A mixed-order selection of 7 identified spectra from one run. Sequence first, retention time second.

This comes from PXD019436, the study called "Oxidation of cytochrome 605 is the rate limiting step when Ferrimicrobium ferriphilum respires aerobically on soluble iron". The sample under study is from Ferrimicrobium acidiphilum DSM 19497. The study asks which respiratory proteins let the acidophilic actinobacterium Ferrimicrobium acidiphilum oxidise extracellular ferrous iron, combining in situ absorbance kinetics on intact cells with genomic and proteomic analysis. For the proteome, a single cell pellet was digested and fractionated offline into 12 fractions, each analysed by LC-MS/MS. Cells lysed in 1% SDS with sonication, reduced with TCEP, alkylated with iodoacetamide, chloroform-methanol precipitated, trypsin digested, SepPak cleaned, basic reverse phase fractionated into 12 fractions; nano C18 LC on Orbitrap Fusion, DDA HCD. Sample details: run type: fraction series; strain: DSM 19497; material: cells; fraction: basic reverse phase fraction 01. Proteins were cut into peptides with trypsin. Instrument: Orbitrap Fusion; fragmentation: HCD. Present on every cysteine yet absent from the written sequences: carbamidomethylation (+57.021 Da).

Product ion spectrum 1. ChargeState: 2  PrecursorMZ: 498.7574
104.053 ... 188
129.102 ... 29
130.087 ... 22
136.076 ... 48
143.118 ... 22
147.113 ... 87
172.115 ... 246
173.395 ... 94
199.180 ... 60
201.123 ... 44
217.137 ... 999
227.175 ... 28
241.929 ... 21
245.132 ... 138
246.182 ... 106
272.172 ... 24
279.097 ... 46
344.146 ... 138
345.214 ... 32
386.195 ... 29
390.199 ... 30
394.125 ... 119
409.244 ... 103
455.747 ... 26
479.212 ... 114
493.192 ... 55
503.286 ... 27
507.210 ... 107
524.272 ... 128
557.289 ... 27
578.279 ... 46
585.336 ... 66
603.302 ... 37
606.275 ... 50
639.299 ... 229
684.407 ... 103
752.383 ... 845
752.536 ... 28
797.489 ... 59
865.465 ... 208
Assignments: a2 (217.137), y6 (752.383), y5 (639.299), y7 (865.465), Imm-M (104.053), int. IDD (344.146), b2 (245.132), y4 (524.272), int. DDY (394.125), int. IDDY (507.210), y2 (246.182), y3 (409.244), y1 (147.113), int. II-CO (199.180), int. DDYV (493.192), Imm-Y (136.076), int. DY (279.097), y1-H2O (129.102), int. II (227.175), y1-NH3 (130.087)
Matches:
1. MIIDDYVK [99%]
Eluted at 55.7 min

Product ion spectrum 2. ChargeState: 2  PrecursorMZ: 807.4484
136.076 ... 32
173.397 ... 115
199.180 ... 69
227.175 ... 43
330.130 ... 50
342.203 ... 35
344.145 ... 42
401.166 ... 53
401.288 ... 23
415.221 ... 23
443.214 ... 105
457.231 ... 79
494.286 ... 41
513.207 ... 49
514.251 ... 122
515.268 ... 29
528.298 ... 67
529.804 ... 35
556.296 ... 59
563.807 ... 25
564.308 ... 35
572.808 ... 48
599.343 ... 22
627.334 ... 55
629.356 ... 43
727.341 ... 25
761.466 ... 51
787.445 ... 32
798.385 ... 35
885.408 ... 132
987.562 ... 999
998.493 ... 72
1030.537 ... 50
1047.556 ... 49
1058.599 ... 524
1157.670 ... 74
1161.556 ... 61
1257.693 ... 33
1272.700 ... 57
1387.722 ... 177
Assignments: y9 (987.562), y10 (1058.599), y13 (1387.722), int. LDDV (443.214), b4 (457.231), y11 (1157.670), a2 (199.180), b5 (556.296), y12 (1272.700), b6 (627.334), int. DDVA (401.166), y7 (761.466), int. DDV (330.130), b2 (227.175), int. LDD (344.145), y9++ (494.286), b3 (342.203), y10++ (529.804), y3 (401.288), a6 (599.343)
Matches:
1. ILDDVAPEGFGVILR [99%]
Eluted at 64.8 min

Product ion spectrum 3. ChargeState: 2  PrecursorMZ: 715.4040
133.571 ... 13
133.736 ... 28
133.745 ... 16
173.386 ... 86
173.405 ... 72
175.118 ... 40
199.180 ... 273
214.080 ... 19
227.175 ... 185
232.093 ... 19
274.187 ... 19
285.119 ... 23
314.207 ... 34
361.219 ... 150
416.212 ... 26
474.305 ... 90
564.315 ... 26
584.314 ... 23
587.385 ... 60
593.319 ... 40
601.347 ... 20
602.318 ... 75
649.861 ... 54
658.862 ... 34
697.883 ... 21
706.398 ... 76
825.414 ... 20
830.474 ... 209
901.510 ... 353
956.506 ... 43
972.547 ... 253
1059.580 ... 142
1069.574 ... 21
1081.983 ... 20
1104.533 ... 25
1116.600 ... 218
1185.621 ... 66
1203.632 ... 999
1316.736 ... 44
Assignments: y12 (1203.632), y8 (901.510), a2 (199.180), y9 (972.547), y11 (1116.600), y7 (830.474), b2 (227.175), y3 (361.219), y10 (1059.580), y4 (474.305), p-H2O++ (706.398), y12++ (602.318), y12-H2O (1185.621), y5 (587.385), y13-H2O++ (649.861), b10 (956.506), y1 (175.118), y12-H2O++ (593.319), y13++ (658.862), b3 (314.207), b9-H2O (825.414), int. SGS-H2O (214.080), y2 (274.187), int. SGS (232.093)
Matches:
1. ILSGSAADQLLSVR [99%]
Eluted at 58.4 min

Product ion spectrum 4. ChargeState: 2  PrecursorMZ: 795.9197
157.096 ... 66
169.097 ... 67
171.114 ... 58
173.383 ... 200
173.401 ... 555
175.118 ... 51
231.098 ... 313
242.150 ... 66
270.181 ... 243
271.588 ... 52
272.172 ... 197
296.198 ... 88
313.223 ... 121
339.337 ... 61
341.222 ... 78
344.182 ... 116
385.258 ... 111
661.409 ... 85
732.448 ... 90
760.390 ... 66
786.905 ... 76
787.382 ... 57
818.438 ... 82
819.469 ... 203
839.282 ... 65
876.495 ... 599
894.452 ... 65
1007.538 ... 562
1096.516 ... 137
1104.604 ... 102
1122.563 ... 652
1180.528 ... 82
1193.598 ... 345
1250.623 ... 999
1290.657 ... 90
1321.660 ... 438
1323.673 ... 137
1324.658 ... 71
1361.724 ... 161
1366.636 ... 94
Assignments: y12 (1250.623), y10 (1122.563), y8 (876.495), y9 (1007.538), y13 (1321.660), y11 (1193.598), b3 (270.181), y7 (819.469), y2 (272.172), a4 (313.223), y3 (385.258), y6 (732.448), y5 (661.409), b4 (341.222), p-H2O++ (786.905), b2 (157.096), int. GLA (242.150), int. GL (171.114), y1 (175.118)
Matches:
1. VGLAGADMGSAYLLPR [99%]
Eluted at 62.1 min

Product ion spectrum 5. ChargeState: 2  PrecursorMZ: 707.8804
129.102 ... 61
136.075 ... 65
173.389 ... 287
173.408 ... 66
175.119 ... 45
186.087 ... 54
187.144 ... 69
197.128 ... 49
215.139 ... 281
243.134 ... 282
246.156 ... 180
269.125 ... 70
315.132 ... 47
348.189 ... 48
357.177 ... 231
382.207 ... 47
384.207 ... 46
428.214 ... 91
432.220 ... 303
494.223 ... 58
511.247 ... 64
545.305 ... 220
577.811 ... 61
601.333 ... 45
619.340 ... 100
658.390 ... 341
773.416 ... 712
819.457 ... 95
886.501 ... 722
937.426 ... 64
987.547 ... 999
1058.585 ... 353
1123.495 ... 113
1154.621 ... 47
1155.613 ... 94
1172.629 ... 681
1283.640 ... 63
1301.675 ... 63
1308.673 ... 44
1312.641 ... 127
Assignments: y9 (987.547), y8 (886.501), y7 (773.416), y11 (1172.629), y10 (1058.585), y6 (658.390), y4 (432.220), b2 (243.134), a2 (215.139), b3 (357.177), y5 (545.305), y2 (246.156), b4 (428.214), b5-H2O (511.247), y12 (1301.675), y11-H2O++ (577.811), int. NA (186.087), y11-H2O (1154.621), int. ENA (315.132), y1 (175.119)
Matches:
1. LENATLDLLGEAR [99%]
Probably co-isolated: TLPVIYQPSAAYSISAISNK (3+), giving y3 (348.189), y6 (619.340), y8 (819.457), y13 (1308.673)
Eluted at 59.5 min

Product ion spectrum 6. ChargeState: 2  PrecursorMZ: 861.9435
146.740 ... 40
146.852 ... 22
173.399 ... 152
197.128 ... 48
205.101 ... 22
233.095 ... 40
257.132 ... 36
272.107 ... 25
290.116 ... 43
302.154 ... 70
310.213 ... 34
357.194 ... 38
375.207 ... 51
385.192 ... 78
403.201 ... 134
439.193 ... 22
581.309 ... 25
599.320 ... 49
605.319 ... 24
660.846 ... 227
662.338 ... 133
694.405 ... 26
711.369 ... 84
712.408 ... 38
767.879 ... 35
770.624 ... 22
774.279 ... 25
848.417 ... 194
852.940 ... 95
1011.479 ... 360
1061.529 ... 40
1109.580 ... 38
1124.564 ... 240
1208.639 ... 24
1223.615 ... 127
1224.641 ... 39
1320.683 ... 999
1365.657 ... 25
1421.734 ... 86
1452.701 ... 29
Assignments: y11 (1320.683), y8 (1011.479), y9 (1124.564), y11++ (660.846), y7 (848.417), b4 (403.201), y6 (662.338), p-H2O++ (852.940), y12 (1421.734), y12++ (711.369), b4-H2O (385.192), b3 (302.154), a4 (375.207), b6 (599.320), int. PV (197.128), int. GMT (290.116), int. MT (233.095), b7 (712.408), y13-H2O++ (767.879), int. PVI (310.213), int. GMT-H2O (272.107), b6-H2O (581.309), y5 (605.319), int. MT-CO (205.101)
Matches:
1. LGMTPVIYWGSEELK [99%]
Eluted at 65.0 min

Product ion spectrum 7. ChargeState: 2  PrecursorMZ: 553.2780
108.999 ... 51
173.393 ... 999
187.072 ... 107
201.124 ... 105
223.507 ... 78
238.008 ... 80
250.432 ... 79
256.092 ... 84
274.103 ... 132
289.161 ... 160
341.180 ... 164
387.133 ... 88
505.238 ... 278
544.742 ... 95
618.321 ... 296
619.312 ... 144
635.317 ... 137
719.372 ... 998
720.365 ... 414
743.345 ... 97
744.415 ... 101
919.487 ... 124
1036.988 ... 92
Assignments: y6 (719.372), y5 (618.321), y4 (505.238), y2 (289.161), b3 (274.103), y8 (919.487), b2 (187.072), int. SI (201.124), b3-H2O (256.092)
Matches:
1. ADSITITDNR [99%]
Eluted at 47.8 min